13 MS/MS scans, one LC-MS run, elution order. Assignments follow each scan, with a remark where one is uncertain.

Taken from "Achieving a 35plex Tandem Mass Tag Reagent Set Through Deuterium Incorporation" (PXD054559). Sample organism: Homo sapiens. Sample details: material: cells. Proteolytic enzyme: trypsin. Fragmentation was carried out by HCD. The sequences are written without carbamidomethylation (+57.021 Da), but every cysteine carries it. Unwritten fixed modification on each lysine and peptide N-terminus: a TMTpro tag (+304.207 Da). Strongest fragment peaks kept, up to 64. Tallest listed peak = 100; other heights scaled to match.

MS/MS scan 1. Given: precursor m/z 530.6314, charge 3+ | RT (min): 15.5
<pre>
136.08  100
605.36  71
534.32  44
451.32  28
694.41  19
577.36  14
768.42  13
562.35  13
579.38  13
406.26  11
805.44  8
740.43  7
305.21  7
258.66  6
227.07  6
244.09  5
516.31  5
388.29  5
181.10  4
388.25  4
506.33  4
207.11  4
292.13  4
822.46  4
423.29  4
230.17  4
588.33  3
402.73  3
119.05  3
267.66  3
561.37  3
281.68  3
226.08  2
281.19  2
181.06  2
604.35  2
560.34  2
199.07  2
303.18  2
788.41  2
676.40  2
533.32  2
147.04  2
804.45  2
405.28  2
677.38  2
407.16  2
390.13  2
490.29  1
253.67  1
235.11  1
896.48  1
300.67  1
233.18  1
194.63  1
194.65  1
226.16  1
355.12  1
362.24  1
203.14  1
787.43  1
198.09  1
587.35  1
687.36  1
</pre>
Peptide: TQAYQDQK
Probability: 99%
Could also be: none close
Chemical formula: C57[13C]14H114N14[15N]4O22
Peak annotations: y(1)+ (451.32); y(1)++ (226.16); y(2)+ (579.38); y(3)+ (694.41); y(4)+ (822.46); b(1)+ (406.26); b(2)+ (534.32); b(3)+ (605.36); b(4)+ (768.42); b(5)+ (896.48); y(2)-H2O+ (561.37); y(2)-NH3+ (562.35); y(2)-NH3++ (281.68); y(3)-H2O+ (676.40); y(3)-NH3+ (677.38); y(4)-H2O+ (804.45); y(4)-NH3+ (805.44); y(4)-H2O++ (402.73); b(2)-H2O+ (516.31); b(3)-H2O+ (587.35); b(3)-NH3+ (588.33); a(2)+ (506.33); a(3)+ (577.36); a(4)+ (740.43); int(AY-CO) (207.11); int(AY) (235.11); int(QD) (244.09); int(YQ) (292.13); int(YQD) (407.16); imm(Y) (136.08); intact tag (305.21)

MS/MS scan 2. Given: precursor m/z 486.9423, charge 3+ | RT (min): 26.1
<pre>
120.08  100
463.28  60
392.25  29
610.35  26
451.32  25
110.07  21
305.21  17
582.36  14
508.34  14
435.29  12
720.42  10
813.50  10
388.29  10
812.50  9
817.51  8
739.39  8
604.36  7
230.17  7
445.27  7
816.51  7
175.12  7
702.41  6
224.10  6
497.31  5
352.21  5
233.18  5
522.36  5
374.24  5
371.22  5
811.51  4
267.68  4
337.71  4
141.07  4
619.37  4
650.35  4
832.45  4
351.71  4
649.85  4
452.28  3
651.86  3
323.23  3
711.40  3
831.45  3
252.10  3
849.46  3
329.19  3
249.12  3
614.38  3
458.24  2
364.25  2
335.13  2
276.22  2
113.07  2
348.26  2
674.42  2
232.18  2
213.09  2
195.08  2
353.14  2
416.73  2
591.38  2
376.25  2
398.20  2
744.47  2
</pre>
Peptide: SAFEET(-h2o)GK
Probability: 75%
Could also be: SAFEE(-h2o)TGK 15%
Peak annotations (best match): y(1)+ (451.32); y(2)+ (508.34); y(3)+ (591.38); y(4)+ (720.42); y(5)+ (849.46); b(1)+ (392.25); b(2)+ (463.28); b(3)+ (610.35); b(4)+ (739.39); y(4)-H2O+ (702.41); y(4)-H2O++ (351.71); y(5)-H2O+ (831.45); b(2)-H2O+ (445.27); a(1)+ (364.25); a(2)+ (435.29); a(3)+ (582.36); a(4)+ (711.40); int(T(-h2o)G-CO) (113.07); int(T(-h2o)G) (141.07); int(ET(-h2o)-H2O) (195.08); int(ET(-h2o)) (213.09); imm(F) (120.08); intact tag (305.21)

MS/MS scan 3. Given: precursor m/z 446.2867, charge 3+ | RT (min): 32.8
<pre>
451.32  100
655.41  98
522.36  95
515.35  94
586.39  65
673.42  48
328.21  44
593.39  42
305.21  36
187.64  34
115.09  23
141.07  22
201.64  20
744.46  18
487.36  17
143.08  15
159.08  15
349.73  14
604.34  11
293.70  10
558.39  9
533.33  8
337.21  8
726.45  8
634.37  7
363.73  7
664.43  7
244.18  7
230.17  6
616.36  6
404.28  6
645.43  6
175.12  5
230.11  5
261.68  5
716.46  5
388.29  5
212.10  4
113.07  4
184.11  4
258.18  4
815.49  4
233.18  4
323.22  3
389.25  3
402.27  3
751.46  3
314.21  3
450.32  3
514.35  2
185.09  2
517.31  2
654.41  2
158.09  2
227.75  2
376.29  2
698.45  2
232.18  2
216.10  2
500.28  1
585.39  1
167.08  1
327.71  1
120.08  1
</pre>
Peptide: PLASAAAK
Probability: 99%
Could also be: none close
Chemical formula: C48[13C]14H107N11[15N]4O16
Peak annotations: y(1)+ (451.32); y(2)+ (522.36); y(2)++ (261.68); y(3)+ (593.39); y(4)+ (664.43); y(5)+ (751.46); b(1)+ (402.27); b(2)+ (515.35); b(3)+ (586.39); b(4)+ (673.42); b(5)+ (744.46); b(6)+ (815.49); b(4)-H2O+ (655.41); b(5)-H2O+ (726.45); a(2)+ (487.36); a(3)+ (558.39); a(4)+ (645.43); a(5)+ (716.46); int(AA-CO) (115.09); int(AS-H2O) (141.07); int(AA) (143.08); int(AS) (159.08); int(ASA-H2O) (212.10); int(ASA) (230.11); intact tag (305.21)

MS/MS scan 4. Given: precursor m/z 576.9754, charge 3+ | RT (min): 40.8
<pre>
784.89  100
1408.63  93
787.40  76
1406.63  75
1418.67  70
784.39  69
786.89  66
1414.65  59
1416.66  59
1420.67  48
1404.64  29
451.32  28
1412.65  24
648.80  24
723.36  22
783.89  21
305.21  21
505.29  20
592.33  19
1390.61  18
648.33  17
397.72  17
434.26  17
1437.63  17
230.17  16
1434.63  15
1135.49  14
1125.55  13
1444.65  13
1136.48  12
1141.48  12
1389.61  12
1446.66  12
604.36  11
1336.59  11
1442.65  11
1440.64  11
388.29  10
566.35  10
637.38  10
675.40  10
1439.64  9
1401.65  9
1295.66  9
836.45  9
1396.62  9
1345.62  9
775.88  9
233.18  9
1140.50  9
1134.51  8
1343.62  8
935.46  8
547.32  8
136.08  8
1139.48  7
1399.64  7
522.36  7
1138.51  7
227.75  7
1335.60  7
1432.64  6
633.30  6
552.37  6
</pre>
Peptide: unidentified

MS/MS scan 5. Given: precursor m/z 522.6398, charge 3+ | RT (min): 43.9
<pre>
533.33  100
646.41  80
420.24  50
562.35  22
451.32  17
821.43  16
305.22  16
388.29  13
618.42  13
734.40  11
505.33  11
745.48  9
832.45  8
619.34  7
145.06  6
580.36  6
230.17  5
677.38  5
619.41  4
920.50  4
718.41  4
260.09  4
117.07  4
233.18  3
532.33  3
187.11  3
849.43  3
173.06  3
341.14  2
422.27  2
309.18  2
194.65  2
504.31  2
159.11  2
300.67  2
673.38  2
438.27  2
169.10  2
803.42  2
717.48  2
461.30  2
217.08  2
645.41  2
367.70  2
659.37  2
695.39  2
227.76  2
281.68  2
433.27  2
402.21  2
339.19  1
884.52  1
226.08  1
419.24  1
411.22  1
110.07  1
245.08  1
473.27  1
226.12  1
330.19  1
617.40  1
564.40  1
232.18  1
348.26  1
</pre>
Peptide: unknown

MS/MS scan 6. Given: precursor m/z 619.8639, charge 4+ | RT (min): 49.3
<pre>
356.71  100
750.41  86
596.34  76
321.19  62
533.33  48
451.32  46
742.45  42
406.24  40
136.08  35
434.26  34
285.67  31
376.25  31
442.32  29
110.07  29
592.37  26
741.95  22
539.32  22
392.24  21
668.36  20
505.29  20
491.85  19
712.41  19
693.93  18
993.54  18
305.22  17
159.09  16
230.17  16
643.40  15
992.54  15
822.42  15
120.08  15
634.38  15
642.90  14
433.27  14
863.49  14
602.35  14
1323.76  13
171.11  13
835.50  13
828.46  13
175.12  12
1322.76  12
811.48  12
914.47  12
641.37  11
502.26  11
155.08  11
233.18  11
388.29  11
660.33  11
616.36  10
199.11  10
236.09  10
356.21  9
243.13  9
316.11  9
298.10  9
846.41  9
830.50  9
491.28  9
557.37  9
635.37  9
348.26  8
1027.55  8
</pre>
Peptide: AYGPGIEPTGNMVKK via the M+2 peak
Probability: 99%
Could also be: none close
Chemical formula: C93[13C]21H187N21[15N]6O30S
Peak annotations: y(1)+ (451.32); y(2)++ (442.32); y(3)++ (491.85); y(4)++ (557.37); y(6)++ (642.90); y(8)++ (741.95); b(1)+ (376.25); b(2)+ (539.32); b(3)+ (596.34); b(5)+ (750.41); b(6)+ (863.49); b(7)+ (992.54); a(1)+ (348.26); a(6)+ (835.50); imm(Y) (136.08); intact tag (305.22); y(6)++ iso1 (643.40); y(8)++ iso1 (742.45); b(7)+ iso1 (993.54)

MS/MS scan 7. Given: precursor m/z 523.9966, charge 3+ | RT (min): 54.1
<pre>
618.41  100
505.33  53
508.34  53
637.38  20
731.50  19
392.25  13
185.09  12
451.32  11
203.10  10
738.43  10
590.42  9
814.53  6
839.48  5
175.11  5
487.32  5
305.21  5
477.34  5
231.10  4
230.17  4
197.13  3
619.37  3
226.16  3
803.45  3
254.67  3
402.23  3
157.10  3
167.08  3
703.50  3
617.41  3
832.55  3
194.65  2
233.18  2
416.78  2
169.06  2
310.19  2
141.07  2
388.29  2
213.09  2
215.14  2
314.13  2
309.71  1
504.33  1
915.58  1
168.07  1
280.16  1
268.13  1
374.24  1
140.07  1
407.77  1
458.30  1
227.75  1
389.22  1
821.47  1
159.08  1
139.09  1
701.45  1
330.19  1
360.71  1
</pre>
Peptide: SLLITTEGK
Probability: 99%
Could also be: none close
Chemical formula: C58[13C]14H126N12[15N]4O21
Peak annotations: y(1)+ (451.32); y(1)++ (226.16); y(2)+ (508.34); y(2)++ (254.67); y(3)+ (637.38); y(4)+ (738.43); y(5)+ (839.48); b(1)+ (392.25); b(2)+ (505.33); b(3)+ (618.41); b(4)+ (731.50); b(5)+ (832.55); y(3)-H2O+ (619.37); y(3)-H2O++ (310.19); y(4)-H2O++ (360.71); y(5)-H2O+ (821.47); b(2)-H2O+ (487.32); b(5)-H2O+ (814.53); b(6)-H2O+ (915.58); a(2)+ (477.34); a(3)+ (590.42); a(4)+ (703.50); int(TT-CO) (175.11); int(TT-H2O) (185.09); int(IT-H2O) (197.13); int(TT) (203.10); int(TE-H2O) (213.09); int(IT) (215.14); int(TE) (231.10); intact tag (305.21)

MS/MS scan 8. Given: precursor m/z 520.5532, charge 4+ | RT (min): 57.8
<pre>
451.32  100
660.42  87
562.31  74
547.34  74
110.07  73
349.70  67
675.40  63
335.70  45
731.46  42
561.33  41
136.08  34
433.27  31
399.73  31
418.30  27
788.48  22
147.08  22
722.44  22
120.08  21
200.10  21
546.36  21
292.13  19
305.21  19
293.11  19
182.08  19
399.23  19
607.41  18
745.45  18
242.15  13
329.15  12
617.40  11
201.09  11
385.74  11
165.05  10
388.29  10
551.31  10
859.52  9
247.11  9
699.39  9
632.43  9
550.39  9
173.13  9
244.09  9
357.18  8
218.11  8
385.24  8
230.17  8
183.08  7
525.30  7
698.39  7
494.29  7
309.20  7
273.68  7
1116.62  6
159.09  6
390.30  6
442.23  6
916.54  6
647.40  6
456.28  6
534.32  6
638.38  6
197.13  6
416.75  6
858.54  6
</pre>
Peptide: QELIQAEIQN(deam)GVK
Probability: 90%
Could also be: none close
Chemical formula: C79[13C]14H157N19[15N]4O29
Peak annotations: y(1)+ (451.32); y(2)+ (550.39); y(3)+ (607.41); y(4)+ (722.44); b(1)+ (433.27); b(2)+ (562.31); b(3)+ (675.40); b(4)+ (788.48); b(5)+ (916.54); b(7)+ (1116.62); a(2)+ (534.32); a(3)+ (647.40); int(QAE) (329.15); int(IQN(deam)) (357.18); int(IQAE) (442.23); intact tag (305.21)

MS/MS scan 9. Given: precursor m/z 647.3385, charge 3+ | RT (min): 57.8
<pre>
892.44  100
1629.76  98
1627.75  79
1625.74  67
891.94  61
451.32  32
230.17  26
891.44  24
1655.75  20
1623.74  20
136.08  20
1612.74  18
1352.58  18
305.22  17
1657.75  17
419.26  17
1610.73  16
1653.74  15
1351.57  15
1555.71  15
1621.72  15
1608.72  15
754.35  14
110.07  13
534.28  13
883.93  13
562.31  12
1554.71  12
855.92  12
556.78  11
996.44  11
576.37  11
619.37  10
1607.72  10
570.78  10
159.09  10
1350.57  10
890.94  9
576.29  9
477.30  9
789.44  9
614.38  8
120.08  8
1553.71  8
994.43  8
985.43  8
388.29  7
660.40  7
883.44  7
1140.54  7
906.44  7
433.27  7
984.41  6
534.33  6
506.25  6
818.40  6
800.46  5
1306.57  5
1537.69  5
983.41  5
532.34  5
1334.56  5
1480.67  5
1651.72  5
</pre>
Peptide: NLQEAEEWYK with a sodium ion in place of a proton (+21.982 Da); the site is not settled
Probability: 40%
Could also be: none close
Peak annotations: y(1)+ (451.32); y(2)+ (614.38); y(3)+ (800.46); y(6)++ (576.29); b(1)+ (419.26); b(2)+ (532.34); b(3)+ (660.40); b(4)+ (789.44); b(7)+ (1140.54); imm(Y) (136.08); imm(W) (159.09); intact tag (305.22)

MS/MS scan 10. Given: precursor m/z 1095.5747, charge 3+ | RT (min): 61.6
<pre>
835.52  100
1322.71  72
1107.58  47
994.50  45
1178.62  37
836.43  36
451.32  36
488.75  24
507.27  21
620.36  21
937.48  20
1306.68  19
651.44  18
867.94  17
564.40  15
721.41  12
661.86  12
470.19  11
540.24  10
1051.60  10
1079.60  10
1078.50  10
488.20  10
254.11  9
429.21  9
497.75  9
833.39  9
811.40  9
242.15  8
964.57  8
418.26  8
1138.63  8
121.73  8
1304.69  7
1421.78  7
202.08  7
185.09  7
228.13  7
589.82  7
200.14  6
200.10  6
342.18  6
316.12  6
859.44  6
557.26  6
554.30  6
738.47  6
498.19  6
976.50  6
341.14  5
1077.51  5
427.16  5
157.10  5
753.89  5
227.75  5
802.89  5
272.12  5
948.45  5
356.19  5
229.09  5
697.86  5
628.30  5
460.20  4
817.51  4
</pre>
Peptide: SDITDTGLAQSNNLQVPSSSEPSSLK via the M+1 peak
Probability: 95%
Could also be: none close
Chemical formula: C126[13C]14H233N33[15N]4O52
Peak annotations: y(1)+ (451.32); y(2)+ (564.40); y(3)+ (651.44); y(4)+ (738.47); y(5)+ (835.52); y(5)++ (418.26); y(6)+ (964.57); y(7)+ (1051.60); y(8)+ (1138.63); y(10)+ (1322.71); y(10)++ (661.86); y(11)+ (1421.78); b(2)+ (507.27); b(3)+ (620.36); b(4)+ (721.41); b(5)+ (836.43); b(6)+ (937.48); b(7)+ (994.50); b(8)+ (1107.58); b(9)+ (1178.62); b(10)+ (1306.68); y(5)-H2O+ (817.51); b(7)-H2O+ (976.50); int(PS-CO) (157.10); int(PS) (185.09); int(AQ) (200.10); int(NL-CO) (200.14); int(SN) (202.08); int(NL) (228.13); int(NN) (229.09); int(LQ) (242.15); int(PSS-H2O) (254.11); int(PSS) (272.12); int(SNN) (316.12); int(NNL) (342.18); int(NLQ) (356.19); int(SNNL) (429.21); int(PSSSE) (488.20)

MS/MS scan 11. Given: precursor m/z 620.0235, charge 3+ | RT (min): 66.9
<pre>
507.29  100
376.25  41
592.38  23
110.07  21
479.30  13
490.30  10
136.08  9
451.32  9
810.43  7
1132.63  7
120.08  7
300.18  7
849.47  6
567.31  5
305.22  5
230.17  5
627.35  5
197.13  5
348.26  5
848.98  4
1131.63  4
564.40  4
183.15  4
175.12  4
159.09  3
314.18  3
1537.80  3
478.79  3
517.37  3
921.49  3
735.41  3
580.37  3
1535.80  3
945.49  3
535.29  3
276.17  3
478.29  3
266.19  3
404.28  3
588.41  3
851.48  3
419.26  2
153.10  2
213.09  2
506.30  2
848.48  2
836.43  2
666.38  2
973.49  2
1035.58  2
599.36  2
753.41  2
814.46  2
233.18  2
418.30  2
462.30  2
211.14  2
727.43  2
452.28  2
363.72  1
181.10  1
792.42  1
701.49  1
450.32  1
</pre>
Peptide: NAHVPLWNYAVLR via the M+1 peak
Probability: 55%
Could also be: none close
Peak annotations: y(1)+ (175.12); y(6)+ (735.41); y(7)+ (921.49); y(9)+ (1131.63); b(1)+ (419.26); b(2)+ (490.30); b(3)+ (627.35); b(3)++ (314.18); b(4)++ (363.72); a(2)+ (462.30); a(3)+ (599.36); imm(H) (110.07); imm(Y) (136.08); imm(W) (159.09); intact tag (305.22); y(9)+ iso1 (1132.63)

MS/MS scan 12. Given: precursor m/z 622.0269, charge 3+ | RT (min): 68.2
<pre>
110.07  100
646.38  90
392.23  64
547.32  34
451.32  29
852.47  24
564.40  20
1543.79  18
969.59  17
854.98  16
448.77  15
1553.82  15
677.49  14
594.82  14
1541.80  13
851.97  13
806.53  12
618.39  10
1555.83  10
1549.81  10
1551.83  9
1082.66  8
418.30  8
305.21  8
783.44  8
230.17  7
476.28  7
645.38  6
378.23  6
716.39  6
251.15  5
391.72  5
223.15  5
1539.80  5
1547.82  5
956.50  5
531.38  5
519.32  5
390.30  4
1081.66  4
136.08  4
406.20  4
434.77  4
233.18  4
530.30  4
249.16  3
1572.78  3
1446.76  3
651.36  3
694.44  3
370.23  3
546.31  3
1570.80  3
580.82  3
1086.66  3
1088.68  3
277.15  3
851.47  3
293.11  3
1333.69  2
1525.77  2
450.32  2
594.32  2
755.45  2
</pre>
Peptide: ILYLTPEQEK plus a sodium ion in place of a proton (+21.982 Da), site not determined
Probability: 35%
Could also be: none close
Peak annotations: y(1)+ (451.32); y(5)+ (956.50); y(8)+ (1333.69); b(1)+ (418.30); b(2)+ (531.38); b(3)+ (694.44); a(1)+ (390.30); imm(Y) (136.08); intact tag (305.21)

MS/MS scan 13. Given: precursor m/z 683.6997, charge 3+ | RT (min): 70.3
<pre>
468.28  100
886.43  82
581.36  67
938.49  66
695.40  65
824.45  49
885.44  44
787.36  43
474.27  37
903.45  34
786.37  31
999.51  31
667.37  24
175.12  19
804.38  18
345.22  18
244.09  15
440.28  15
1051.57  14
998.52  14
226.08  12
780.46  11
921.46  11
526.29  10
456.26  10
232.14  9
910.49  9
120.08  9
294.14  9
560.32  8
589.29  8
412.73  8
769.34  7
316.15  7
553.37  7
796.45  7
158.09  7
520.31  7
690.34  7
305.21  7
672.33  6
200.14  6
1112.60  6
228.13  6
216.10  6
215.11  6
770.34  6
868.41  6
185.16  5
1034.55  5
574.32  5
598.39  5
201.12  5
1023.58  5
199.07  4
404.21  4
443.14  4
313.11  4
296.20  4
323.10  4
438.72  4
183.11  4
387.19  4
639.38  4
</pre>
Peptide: not identified